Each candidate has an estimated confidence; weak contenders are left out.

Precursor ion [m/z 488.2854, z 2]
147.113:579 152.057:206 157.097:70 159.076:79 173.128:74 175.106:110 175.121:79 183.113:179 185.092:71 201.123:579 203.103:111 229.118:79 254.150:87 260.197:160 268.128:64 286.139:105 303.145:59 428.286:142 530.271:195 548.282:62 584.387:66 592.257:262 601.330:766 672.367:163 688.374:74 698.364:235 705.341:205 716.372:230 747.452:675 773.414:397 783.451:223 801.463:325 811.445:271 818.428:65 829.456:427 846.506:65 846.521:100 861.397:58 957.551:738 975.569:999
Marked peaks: 147.113 is y1 +K; 260.197 is y2 +L; 428.286 is y4 +PA; 584.387 is y5 +R; 747.452 is y6 +Y; 846.521 is y7 +V; 229.118 is b2 +EV; 548.282 is b4 +YR; 716.372 is b6 +PA; 829.456 is b7 +L; 530.271 is b4-H2O; 698.364 is b6-H2O; 811.445 is b7-H2O; 201.123 is a2; 688.374 is a6; 801.463 is a7
Suggested sequence: EVYRPALK
Posterior probability: 99%
Modifications: none; Intensity explained: 45%; Bonds covered: 6 of 7; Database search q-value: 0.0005; Measured neutral mass: 974.556 Da

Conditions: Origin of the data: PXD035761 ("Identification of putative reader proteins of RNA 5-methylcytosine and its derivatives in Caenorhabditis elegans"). The analysed material came from Caenorhabditis elegans. Sample conditions: material: whole worm lysate, RNA bait pulldown; time: gravid adult; medium: NGM plates with E. coli HB101. The peptides come from proteins digested with trypsin. Instrument | Q Exactive. Note that fragments of known charge are reported as if singly charged.